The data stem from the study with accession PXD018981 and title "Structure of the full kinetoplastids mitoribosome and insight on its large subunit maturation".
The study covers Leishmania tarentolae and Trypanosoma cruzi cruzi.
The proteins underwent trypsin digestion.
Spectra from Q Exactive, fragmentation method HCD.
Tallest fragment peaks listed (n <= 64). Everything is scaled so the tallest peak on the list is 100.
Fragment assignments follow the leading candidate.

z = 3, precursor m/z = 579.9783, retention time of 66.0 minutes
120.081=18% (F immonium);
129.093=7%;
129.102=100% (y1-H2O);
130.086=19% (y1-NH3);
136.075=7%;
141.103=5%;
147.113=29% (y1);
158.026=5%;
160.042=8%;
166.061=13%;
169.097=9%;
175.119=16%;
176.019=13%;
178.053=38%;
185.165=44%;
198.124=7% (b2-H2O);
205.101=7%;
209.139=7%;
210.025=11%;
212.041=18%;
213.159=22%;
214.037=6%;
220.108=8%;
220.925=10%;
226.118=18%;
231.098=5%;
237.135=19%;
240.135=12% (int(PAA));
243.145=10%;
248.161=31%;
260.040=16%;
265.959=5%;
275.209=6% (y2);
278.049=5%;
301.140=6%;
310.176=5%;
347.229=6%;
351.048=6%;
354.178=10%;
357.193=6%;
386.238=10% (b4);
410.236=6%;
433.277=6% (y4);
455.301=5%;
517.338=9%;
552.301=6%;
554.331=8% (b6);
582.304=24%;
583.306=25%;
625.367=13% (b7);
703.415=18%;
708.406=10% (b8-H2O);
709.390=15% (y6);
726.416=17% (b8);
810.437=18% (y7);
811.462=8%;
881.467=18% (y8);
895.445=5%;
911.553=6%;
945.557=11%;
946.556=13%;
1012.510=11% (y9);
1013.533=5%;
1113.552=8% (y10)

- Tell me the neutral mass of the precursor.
  Evaluating 3 × (m/z − 1.00728) gives 1736.913 Da.

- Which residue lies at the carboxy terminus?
  K, lysine.

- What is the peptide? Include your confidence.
  KSAVPAATMATEFSAKK (near certain)